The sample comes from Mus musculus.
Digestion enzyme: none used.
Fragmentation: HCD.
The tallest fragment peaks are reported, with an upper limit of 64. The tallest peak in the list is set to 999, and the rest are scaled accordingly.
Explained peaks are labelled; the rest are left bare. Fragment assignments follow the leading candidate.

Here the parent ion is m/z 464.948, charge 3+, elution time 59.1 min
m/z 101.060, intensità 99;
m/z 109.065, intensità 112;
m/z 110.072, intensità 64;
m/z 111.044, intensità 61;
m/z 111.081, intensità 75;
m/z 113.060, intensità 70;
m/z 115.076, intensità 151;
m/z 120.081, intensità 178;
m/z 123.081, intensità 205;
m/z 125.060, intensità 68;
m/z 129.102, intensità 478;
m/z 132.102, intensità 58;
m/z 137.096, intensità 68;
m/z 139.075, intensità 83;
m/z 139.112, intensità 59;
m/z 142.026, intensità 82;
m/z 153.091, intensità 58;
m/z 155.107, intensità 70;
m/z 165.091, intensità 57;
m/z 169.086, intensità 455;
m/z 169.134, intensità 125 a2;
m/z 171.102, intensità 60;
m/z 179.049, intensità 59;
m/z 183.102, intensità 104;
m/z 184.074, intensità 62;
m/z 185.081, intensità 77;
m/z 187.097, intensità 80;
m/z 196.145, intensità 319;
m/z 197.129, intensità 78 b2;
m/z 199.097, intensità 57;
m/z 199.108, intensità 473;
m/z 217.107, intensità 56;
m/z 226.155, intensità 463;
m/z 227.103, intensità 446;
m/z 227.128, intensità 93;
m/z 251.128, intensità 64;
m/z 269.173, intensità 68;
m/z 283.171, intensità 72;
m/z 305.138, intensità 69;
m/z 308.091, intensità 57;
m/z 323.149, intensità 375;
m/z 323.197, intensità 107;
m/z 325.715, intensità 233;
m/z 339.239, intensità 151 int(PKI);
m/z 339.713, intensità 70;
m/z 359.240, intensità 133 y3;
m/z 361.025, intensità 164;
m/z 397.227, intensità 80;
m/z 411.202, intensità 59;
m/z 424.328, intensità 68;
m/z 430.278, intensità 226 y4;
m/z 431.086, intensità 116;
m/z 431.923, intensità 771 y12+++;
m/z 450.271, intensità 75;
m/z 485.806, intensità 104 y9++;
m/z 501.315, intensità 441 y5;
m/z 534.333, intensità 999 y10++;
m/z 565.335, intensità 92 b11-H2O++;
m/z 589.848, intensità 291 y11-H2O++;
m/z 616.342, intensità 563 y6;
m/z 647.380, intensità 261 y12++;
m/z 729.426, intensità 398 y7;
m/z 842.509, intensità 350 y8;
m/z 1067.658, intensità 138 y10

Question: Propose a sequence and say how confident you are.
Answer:
* VPEPKIIDAALRA	99%